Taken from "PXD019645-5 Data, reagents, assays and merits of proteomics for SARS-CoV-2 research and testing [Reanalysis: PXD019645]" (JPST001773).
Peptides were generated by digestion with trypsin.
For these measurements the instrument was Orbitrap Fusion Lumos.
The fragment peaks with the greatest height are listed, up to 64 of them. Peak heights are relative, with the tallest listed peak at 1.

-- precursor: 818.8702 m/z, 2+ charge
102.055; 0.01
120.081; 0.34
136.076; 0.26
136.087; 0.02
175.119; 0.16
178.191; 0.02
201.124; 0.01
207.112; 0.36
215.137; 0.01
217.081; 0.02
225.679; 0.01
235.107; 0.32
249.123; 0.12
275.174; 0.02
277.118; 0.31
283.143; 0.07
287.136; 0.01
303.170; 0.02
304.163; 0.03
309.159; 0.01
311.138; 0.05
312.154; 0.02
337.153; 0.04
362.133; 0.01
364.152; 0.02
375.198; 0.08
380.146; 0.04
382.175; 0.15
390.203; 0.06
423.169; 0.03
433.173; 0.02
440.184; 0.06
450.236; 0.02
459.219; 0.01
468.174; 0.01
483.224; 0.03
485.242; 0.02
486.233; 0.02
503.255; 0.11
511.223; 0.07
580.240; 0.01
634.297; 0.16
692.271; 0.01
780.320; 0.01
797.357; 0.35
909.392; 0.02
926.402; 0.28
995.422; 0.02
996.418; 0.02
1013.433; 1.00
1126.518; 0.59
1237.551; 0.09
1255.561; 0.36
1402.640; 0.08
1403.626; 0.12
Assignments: 1013.433 -> y8+, 1126.518 -> y9+, 1255.561 -> y10+, 207.112 -> a2+, 797.357 -> y6+, 120.081 -> imm F, 235.107 -> b2+, 277.118 -> internal FE, 926.402 -> y7+, 136.076 -> imm Y, 175.119 -> y1+, 634.297 -> y5+, 382.175 -> b3+, 249.123 -> internal FE-CO, 503.255 -> y4+, 1237.551 -> y10-H2O+, 1402.640 -> y11+, 375.198 -> y3+, 511.223 -> b4+, 283.143 -> internal YF-CO, 440.184 -> internal YFE, 390.203 -> internal FEL, 311.138 -> internal YF, 380.146 -> internal SEY, 304.163 -> y2+, 483.224 -> a4+, 423.169 -> internal YMQ, 217.081 -> internal SE, 996.418 -> y8-H2O+ M+1, 995.422 -> y8-H2O+, 486.233 -> y4-NH3+, 485.242 -> y4-H2O+, 362.133 -> internal SEY-H2O, 102.055 -> imm E, 287.136 -> y2-NH3+, 201.124 -> internal LS
ID: AYFELSEYMQAER - very high, 99%
Chemical formula: C73H105N17O24S | Theoretical neutral mass: 1635.7239 Da | Precursor error: +1.2 ppm | Matched intensity: 93% | Bonds covered: 11 of 12 | Measured neutral mass: 1635.726 Da | Order not shown by the fragments: A1-Y2